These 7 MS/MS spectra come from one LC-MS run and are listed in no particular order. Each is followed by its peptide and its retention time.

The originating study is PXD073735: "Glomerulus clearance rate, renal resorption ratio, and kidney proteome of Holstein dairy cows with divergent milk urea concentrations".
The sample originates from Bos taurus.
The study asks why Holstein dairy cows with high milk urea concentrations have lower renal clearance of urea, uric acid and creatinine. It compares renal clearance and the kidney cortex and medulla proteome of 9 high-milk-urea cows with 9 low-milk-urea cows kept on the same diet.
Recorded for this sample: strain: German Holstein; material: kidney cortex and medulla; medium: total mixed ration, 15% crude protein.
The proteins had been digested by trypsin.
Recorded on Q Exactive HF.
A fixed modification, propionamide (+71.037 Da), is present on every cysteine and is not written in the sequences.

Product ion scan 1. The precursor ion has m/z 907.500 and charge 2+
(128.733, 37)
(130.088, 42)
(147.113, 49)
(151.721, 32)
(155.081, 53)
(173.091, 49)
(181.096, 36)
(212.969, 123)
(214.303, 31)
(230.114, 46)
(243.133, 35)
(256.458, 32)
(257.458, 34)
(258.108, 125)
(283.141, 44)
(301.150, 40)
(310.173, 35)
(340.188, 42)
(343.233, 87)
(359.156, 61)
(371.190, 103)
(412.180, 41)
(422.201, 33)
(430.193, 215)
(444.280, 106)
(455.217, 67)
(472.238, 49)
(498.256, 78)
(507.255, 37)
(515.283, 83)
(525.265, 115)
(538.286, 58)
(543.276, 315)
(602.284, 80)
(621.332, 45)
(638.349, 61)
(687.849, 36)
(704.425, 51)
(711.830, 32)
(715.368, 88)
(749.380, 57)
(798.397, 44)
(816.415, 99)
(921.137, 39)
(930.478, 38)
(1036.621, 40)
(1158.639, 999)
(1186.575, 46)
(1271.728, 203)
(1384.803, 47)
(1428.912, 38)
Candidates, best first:
1. ATQELIPIEDFITPVK, probability 99%
Assigned peaks: 130.09: y1-NH3 | 147.11: y1 | 155.08: b2-H2O | 173.09: b2 | 230.11: int. TQ | 243.13: int. EL | 258.11: int. QE | 283.14: b3-H2O | 301.15: b3 | 340.19: int. PIE | 343.23: y3 | 359.16: int. TQE | 371.19: int. QEL | 412.18: b4-H2O | 430.19: b4 | 444.28: y4 | 472.24: int. TQEL | 515.28: a5 | 525.27: b5-H2O | 543.28: b5 | 602.28: int. PIEDF | 638.35: b6-H2O | 715.37: int. PIEDFI | 1158.64: y10 | 1271.73: y11 | 1384.80: y12
Recorded at 81.2 min

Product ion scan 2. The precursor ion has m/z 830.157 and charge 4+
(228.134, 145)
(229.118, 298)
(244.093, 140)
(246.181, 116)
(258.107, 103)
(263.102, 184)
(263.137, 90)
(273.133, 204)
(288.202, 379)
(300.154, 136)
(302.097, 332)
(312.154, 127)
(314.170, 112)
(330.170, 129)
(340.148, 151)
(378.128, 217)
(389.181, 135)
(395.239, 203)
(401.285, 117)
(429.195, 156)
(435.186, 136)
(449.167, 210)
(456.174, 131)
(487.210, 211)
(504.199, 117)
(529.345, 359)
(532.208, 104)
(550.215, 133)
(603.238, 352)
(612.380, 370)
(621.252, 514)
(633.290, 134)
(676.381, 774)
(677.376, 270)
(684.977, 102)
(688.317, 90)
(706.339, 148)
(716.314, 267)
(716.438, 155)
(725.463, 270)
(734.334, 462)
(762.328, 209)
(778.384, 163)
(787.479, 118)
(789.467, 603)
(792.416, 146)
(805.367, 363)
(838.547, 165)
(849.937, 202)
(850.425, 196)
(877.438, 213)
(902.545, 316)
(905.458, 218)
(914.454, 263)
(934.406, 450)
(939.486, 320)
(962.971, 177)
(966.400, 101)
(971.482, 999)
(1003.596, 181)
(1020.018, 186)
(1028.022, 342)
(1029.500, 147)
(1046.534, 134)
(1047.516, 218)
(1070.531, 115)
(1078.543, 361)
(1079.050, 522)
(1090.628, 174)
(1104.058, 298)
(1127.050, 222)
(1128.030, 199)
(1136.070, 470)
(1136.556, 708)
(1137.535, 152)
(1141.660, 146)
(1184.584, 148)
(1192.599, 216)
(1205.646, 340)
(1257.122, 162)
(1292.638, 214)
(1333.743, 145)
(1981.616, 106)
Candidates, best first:
1. TAFDDAIAELDTLNEDSYKDSTLIM[Oxidation]QLLR, probability 99%
Assigned peaks: 228.13: int. LN | 229.12: int. LD | 244.09: int. NE | 263.10: int. FD | 288.20: y2 | 300.15: int. DAI | 302.10: int. DDA | 314.17: int. IAE | 378.13: int. FDD | 395.24: y6++ | 401.29: y3 | 429.20: int. AELD | 435.19: b4 | 449.17: int. AFDD | 529.35: y4 | 532.21: b5-H2O | 550.22: b5 | 603.24: b6-H2O | 612.38: y5-CH4SO | 621.25: b6 | 676.38: y5 | 706.34: a7 | 716.31: b7-H2O | 725.46: y6-CH4SO | 734.33: b7 | 789.47: y6 | 792.42: y13++ | 805.37: b8 | 838.55: y7-CH4SO | 849.94: y14++ | 902.55: y7 | 905.46: y15-H2O++ | 914.45: y15++ | 934.41: b9 | 939.49: y16-CH4SO++ | 962.97: y16-NH3++ | 971.48: y16++ | 1003.60: y8 | 1028.02: y17++ | 1029.50: b10-H2O | 1078.54: y18++ | 1079.05: y18++ isotope | 1090.63: y9 | 1104.06: y19-CH4SO++ | 1127.05: y19-H2O++ | 1136.07: y19++ | 1141.66: y10-CH4SO | 1192.60: y20++ | 1205.65: y10 | 1257.12: y21++ | 1292.64: y22++ | 1333.74: y11
Recorded at 85.8 min

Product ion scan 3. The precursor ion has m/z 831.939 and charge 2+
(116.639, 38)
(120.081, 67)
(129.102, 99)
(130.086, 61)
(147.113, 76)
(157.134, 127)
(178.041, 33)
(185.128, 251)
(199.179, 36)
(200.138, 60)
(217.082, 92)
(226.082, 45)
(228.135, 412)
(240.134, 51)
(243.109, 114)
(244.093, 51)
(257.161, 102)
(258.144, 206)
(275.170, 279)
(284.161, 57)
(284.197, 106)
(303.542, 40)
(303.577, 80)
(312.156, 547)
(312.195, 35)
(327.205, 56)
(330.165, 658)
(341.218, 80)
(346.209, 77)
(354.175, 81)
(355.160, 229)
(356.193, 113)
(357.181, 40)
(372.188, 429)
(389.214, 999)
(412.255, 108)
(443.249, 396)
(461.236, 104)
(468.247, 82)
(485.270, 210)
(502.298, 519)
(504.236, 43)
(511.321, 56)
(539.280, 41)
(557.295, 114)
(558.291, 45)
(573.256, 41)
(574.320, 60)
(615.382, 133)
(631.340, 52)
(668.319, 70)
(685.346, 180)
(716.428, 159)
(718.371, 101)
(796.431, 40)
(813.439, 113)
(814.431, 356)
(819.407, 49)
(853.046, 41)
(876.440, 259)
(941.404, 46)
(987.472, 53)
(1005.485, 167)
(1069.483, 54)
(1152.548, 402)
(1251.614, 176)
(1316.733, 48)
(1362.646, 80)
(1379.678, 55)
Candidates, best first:
1. AIVQVFEGTSGIDAQK, probability 99%
Assigned peaks: 120.08: Imm-F | 129.10: y1-H2O | 130.09: y1-NH3 | 147.11: y1 | 157.13: a2 | 185.13: b2 | 257.16: y2-H2O | 258.14: y2-NH3 | 275.17: y2 | 284.20: b3 | 341.22: int. IVQ | 346.21: y3 | 412.26: b4 | 461.24: y4 | 511.32: b5 | 557.30: y5-NH3 | 574.32: y5 | 631.34: y6 | 718.37: y7 | 876.44: y9 | 987.47: y10-H2O | 1005.49: y10 | 1152.55: y11 | 1251.61: y12 | 1362.65: y13-NH3 | 1379.68: y13
Recorded at 57.8 min

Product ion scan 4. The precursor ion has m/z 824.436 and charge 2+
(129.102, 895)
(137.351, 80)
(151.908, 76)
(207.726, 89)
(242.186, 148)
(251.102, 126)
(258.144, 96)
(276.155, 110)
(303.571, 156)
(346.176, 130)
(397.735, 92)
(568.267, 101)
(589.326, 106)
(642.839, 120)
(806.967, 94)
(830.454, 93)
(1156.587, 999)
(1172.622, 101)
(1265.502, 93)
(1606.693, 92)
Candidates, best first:
1. YSLKPNDQILAEEK, probability 99%
Assigned peaks: 129.10: y1-H2O | 242.19: int. LK | 251.10: b2 | 258.14: y2-H2O | 276.16: y2 | 346.18: b3-H2O | 568.27: int. PNDQI | 589.33: b5 | 642.84: y11++ | 830.45: y7 | 1156.59: y10 | 1172.62: b10
Recorded at 41.1 min

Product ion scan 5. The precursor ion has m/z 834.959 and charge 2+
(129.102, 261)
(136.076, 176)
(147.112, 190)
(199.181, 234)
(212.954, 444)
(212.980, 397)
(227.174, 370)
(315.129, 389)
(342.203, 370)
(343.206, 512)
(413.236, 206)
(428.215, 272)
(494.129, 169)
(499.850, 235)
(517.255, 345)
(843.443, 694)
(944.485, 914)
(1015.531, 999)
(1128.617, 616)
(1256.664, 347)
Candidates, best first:
1. LLDAQLATGGLVCPAR, probability 99%
Assigned peaks: 199.18: a2 | 227.17: b2 | 315.13: int. DAQ | 342.20: b3 | 343.21: y3 | 413.24: b4 | 428.22: int. LDAQ | 517.26: y4 | 843.44: y8 | 944.49: y9 | 1015.53: y10 | 1128.62: y11 | 1256.66: y12
Recorded at 63.5 min

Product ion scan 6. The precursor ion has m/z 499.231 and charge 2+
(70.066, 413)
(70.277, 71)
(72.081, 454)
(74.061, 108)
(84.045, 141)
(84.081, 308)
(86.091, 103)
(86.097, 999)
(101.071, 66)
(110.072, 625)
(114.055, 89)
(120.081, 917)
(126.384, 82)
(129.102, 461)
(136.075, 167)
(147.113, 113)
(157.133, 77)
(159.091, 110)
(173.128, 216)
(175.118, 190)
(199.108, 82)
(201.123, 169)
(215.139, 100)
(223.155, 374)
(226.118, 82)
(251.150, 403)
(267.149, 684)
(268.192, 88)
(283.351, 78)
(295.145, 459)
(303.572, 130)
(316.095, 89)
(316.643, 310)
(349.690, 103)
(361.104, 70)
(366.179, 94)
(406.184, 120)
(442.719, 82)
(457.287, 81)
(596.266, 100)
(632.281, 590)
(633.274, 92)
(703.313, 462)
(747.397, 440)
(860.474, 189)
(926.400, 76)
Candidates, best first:
1. FFAPECGR, probability 95%
Assigned peaks: 70.07: Imm-P | 84.05: Imm-E-H2O | 120.08: Imm-F | 175.12: y1 | 267.15: a2 | 295.15: b2 | 316.64: y5++ | 366.18: b3 | 406.18: y3 | 632.28: y5 | 703.31: y6
Recorded at 35.2 min

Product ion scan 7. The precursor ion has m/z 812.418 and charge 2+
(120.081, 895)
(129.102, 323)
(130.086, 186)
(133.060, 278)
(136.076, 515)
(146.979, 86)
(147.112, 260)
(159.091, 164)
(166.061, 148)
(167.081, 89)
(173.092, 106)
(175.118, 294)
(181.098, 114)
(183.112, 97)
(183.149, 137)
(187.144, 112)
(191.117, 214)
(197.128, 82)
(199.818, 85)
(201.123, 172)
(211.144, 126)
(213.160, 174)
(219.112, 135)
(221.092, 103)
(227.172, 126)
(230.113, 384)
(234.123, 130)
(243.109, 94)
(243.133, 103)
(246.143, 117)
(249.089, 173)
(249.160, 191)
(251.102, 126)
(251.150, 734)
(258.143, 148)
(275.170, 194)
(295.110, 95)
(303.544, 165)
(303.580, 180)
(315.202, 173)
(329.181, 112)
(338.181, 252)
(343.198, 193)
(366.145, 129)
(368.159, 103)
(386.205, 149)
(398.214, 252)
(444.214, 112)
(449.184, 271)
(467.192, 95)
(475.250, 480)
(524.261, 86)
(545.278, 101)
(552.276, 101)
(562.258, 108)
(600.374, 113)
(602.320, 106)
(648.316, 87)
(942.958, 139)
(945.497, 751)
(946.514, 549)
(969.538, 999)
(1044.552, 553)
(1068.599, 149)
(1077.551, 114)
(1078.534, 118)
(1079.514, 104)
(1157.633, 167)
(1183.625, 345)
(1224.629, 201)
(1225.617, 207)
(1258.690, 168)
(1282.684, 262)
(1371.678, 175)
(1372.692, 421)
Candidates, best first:
1. AFM[Oxidation]TLVDELIAEQK, probability 99%
Assigned peaks: 120.08: Imm-F | 129.10: y1-H2O | 130.09: y1-NH3 | 147.11: y1 | 191.12: a2 | 219.11: b2 | 258.14: y2-NH3 | 275.17: y2 | 366.15: b3 | 386.21: y3-H2O | 449.18: b4-H2O | 467.19: b4 | 475.25: y4 | 945.50: y8 | 1044.55: y9 | 1157.63: y10 | 1258.69: y11
Recorded at 78.8 min